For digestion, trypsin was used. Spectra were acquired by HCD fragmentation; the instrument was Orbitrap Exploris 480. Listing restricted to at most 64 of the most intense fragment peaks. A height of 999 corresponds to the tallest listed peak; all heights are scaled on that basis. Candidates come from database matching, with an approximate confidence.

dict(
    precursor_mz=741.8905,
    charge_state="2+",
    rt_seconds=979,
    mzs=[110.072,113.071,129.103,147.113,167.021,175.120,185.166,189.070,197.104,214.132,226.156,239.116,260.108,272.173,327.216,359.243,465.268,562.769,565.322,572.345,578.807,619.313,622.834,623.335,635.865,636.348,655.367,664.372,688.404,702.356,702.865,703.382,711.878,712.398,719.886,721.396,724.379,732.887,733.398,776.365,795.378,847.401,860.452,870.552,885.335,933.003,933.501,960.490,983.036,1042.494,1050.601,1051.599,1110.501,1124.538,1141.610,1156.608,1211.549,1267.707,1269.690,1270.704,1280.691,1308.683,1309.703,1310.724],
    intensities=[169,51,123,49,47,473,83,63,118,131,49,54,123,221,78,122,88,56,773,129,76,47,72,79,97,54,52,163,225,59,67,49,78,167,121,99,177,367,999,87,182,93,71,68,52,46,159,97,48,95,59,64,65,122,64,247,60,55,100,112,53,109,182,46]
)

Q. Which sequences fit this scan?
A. HTDLRGDSLELAR, 99%

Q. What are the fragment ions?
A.
immonium H 110.072
y1 175.120
b2 239.116
internal LRG 327.216
y3 359.243
b10++ 562.769
y10++ 565.322
b11++ 619.313
y11++ 622.834
b5 623.335
y6 688.404
precursor-H2O++ 732.887
b7 795.378
y8 860.452
b10 1124.538

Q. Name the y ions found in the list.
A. y1, y3, y6, y8, y10 and y11.

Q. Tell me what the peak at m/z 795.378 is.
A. m/z 795.378: b7, the first 7 residues (HTDLRGD), charge 1+.

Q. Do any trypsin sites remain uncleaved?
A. 1, located after R5.

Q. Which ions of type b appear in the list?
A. b2, b5, b7, b10 and b11.